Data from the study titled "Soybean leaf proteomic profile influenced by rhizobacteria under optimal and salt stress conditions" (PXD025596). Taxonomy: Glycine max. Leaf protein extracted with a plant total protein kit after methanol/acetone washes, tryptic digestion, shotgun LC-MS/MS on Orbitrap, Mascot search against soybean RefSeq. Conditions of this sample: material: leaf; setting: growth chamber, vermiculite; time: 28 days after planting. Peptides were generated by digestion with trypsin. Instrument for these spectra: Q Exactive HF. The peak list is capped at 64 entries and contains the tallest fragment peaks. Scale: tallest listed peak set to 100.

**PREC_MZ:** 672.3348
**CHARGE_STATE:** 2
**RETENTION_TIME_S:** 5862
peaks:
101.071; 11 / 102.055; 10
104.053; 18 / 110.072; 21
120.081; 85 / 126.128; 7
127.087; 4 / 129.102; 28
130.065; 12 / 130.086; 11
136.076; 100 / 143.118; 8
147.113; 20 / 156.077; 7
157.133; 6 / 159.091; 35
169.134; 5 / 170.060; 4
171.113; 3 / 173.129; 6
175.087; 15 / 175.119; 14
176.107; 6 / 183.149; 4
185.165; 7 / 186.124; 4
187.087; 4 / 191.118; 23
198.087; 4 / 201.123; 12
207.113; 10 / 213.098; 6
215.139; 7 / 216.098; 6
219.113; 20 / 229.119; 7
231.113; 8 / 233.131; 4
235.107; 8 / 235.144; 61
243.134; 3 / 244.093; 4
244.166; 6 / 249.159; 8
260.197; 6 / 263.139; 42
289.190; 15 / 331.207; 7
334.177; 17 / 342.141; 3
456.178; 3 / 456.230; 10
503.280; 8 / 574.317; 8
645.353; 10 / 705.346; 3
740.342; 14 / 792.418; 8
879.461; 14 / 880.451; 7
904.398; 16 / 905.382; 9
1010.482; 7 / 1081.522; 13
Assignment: VYAMSFAANELK (prob. 99%)
Modifications: none | Molecular formula: C61H94N14O18S | Theoretical neutral mass: 1342.6591 Da | Precursor error: -3.0 ppm | Matched intensity: 63% | Backbone bonds with an ion: 9 of 11 | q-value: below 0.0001 | Neutral mass: 1342.655 Da | Order not fixed by the main ion series: V1-Y2, N9-E10
Fragment annotation:
ion	m/z
imm(E)	102.055
imm(M)	104.053
imm(F)	120.081
y1-H2O	129.102
y1-NH3	130.086
imm(Y)	136.076
y1	147.113
int(FA-CO)	191.118
int(YA-CO)	207.113
int(EL-CO)	215.139
int(NE-CO)	216.098
int(FA)	219.113
int(YA)	235.107
a2	235.144
int(EL)	243.134
int(NE)	244.093
y2	260.197
b2	263.139
b3	334.177
y4	503.280
y5	574.317
y6	645.353
y7	792.418
y8	879.461
y9	1010.482
y10	1081.522